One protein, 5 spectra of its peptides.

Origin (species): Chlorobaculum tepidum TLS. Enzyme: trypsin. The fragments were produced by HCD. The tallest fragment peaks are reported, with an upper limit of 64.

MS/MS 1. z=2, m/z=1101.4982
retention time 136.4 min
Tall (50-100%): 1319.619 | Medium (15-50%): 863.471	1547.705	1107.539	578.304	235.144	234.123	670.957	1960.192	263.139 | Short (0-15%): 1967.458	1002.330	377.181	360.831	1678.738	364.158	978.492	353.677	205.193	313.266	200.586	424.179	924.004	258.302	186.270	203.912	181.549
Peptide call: YVNFMNNPDEDTAIAQFGR (99%)
Annotated peaks: 1319.619 -> y12; 863.471 -> y8; 1547.705 -> y14; 1107.539 -> y10; 578.304 -> y5; 235.144 -> a2; 263.139 -> b2; 377.181 -> b3; 1678.738 -> y15; 978.492 -> y9

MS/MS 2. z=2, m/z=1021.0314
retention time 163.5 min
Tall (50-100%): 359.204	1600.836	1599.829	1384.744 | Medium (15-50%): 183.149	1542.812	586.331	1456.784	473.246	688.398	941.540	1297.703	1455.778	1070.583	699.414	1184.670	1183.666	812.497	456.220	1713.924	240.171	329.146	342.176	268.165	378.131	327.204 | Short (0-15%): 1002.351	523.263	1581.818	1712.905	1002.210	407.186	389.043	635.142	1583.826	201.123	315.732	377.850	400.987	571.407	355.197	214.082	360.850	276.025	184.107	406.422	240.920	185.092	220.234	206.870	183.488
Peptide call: SSGPIGSASNLEELLLNPSR (99%)
Annotated peaks: 359.204 -> y3; 1600.836 -> y15 isotope; 1599.829 -> y15; 1384.744 -> y12; 1542.812 -> y14; 586.331 -> y5; 1456.784 -> y13 isotope; 473.246 -> y4; 941.540 -> y8; 1297.703 -> y11; 1455.778 -> y13; 1070.583 -> y9; 699.414 -> y6; 1184.670 -> y10 isotope; 1183.666 -> y10; 812.497 -> y7; 456.220 -> y4-NH3; 329.146 -> b4; 342.176 -> y3-NH3; 268.165 -> int GPI; 1581.818 -> y15-H2O; 1712.905 -> y16; 355.197 -> int SGPI; 214.082 -> b3-H2O; 185.092 -> int PS

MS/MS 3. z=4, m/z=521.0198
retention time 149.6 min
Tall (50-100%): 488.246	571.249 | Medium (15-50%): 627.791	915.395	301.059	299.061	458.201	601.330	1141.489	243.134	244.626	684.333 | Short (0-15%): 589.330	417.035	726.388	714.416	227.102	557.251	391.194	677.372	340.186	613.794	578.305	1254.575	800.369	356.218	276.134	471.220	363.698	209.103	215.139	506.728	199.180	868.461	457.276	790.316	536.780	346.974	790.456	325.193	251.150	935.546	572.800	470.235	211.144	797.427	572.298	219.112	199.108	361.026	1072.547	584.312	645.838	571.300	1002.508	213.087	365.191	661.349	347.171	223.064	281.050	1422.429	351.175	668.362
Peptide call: DRYHLDDPELLLLPTDR (99%)
Annotated peaks: 488.246 -> y4; 571.249 -> b9²⁺; 627.791 -> b10²⁺; 915.395 -> b7; 458.201 -> b7²⁺; 601.330 -> y5; 1141.489 -> b9; 243.134 -> int EL; 244.626 -> y4²⁺; 684.333 -> b11²⁺; 714.416 -> y6; 227.102 -> int PE; 391.194 -> y3; 340.186 -> int PEL; 1254.575 -> b10; 800.369 -> b6; 356.218 -> int ELL; 471.220 -> y4-NH3; 215.139 -> int EL-CO; 506.728 -> b8²⁺; 251.150 -> int HL; 470.235 -> y4-H2O; 211.144 -> int LP; 199.108 -> int PT; 213.087 -> int DP

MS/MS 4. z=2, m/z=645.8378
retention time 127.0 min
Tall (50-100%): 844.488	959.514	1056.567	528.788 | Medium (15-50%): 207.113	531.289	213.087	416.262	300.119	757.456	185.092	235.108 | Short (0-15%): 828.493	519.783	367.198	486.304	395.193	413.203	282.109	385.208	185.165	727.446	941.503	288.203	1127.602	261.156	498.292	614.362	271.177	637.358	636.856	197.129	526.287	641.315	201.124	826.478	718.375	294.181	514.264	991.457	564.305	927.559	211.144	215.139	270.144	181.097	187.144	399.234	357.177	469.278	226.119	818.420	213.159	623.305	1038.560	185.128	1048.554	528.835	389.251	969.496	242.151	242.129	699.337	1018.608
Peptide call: YAPDSLLDQLR (99%)
Annotated peaks: 844.488 -> y7; 959.514 -> y8; 1056.567 -> y9; 528.788 -> y9²⁺; 207.113 -> a2; 531.289 -> y4; 213.087 -> int PD; 416.262 -> y3; 300.119 -> int PDS; 757.456 -> y6; 185.092 -> int PD-CO; 235.108 -> b2; 519.783 -> y9-H2O²⁺; 413.203 -> int PDSL; 282.109 -> int PDS-H2O; 941.503 -> y8-H2O; 288.203 -> y2; 1127.602 -> y10; 271.177 -> y2-NH3; 526.287 -> int PDSLL; 641.315 -> int PDSLLD; 201.124 -> int SL; 826.478 -> y7-H2O; 514.264 -> y4-NH3; 564.305 -> y10²⁺; 399.234 -> y3-NH3; 357.177 -> int LDQ; 1038.560 -> y9-H2O; 242.151 -> int QL

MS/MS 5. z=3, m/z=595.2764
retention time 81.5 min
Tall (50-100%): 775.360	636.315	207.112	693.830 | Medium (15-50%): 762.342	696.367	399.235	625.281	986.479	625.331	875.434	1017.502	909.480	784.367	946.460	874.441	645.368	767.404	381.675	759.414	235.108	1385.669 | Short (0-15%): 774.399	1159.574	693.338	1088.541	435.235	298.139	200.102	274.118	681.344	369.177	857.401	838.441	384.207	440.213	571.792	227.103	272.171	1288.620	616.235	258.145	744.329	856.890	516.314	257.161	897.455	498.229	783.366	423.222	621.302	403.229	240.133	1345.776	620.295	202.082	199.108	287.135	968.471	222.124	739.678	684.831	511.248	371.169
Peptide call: AYYDERPDEELVER (99%)
Annotated peaks: 775.360 -> y12²⁺; 636.315 -> y10²⁺; 207.112 -> a2; 693.830 -> y11²⁺; 986.479 -> y8; 235.108 -> b2; 774.399 -> y6; 571.792 -> y9²⁺; 856.890 -> y13²⁺; 516.314 -> y4; 498.229 -> int DERP; 403.229 -> y3; 287.135 -> y2-NH3; 968.471 -> y8-H2O
Another precursor seems to contribute: KGAAAPEAAAAIHSDFEK [z=3] - 257.161 -> b3; 399.235 -> b5; 423.222 -> y3; 625.281 -> y5; 625.331 -> b7; 696.367 -> b8; 762.342 -> y6; 767.404 -> b9; 838.441 -> b10; 909.480 -> b11; 946.460 -> y8; 1017.502 -> y9; 1088.541 -> y10; 1159.574 -> y11; 1288.620 -> y12; 1385.669 -> y13

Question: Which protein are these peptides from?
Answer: Alpha-amylase family protein (CT0304, Q8KFM2).

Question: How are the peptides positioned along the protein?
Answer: DRYHLDDPELLLLPTDR (21-37), SSGPIGSASNLEELLLNPSR (191-210), YAPDSLLDQLR (211-221), YVNFMNNPDEDTAIAQFGR (645-663), AYYDERPDEELVER (702-715).

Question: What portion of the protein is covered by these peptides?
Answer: Coverage: 81 of 1156 residues, 7%.